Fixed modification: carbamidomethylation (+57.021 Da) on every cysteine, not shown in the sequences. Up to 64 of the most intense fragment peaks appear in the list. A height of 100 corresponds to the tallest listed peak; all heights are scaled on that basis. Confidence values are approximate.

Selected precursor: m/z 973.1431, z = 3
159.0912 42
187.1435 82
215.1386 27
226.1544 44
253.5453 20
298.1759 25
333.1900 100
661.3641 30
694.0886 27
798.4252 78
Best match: TITFM(ox)PKPIFNDNGSGM(ox)HVHQSIWK
Confidence: 60%
Observed mass: 2916.407 Da
What each peak is:
| m/z | ion |
|---|---|
| 159.0912 | immonium W |
| 187.1435 | a2 |
| 215.1386 | b2 |
| 226.1544 | int. PK |
| 298.1759 | b3-18 |
| 333.1900 | y2 |
| 661.3641 | y5 |
| 798.4252 | y6 |

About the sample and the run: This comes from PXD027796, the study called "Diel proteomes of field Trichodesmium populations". Field populations of the nitrogen-fixing cyanobacterium Trichodesmium were sampled over a diel cycle in the subtropical Atlantic to follow day-night oscillations of the proteome. Colonies were collected in biological triplicate at several time points, and the study asks how photosynthesis and nitrogen fixation can occur together during the day. Sample conditions: organism: Trichodesmium; material: colonies of mixed morphology; setting: open ocean surface, subtropical Atlantic; extract: SDS protein extract, tryptic digest. Cleavage enzyme: trypsin. Instrument = Q Exactive HF.